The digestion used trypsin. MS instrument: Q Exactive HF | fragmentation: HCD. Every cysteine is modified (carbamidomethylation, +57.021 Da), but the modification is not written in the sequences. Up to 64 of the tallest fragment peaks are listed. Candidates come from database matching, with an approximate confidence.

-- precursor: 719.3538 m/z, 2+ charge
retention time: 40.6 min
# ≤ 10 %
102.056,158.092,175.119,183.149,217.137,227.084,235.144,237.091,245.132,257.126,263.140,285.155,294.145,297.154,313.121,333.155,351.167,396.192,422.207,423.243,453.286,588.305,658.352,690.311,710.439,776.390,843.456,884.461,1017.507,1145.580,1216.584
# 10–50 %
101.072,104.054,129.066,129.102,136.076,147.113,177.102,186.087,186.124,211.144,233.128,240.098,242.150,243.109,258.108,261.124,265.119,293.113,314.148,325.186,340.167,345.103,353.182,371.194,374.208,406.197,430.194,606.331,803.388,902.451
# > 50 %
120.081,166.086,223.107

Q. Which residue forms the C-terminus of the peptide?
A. Phenylalanine (F).

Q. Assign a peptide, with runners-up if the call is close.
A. GKEDPYLVNAGAGF
Posterior probability: 99%

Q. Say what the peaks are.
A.
  102.06 immonium E
  120.08 immonium F
  136.08 immonium Y
  166.09 y1
  186.09 int GAG
  186.12 b2
  223.11 y2
  243.11 int NAG
  257.13 int AGAG
  285.16 int VNA
  294.15 y3
  297.15 b3-H2O
  314.15 int NAGA
  333.16 y4-H2O
  351.17 y4
  374.21 int PYL
  422.21 y5
  430.19 b4
  658.35 int PYLVNA
  690.31 b6
  803.39 b7
  884.46 b8-H2O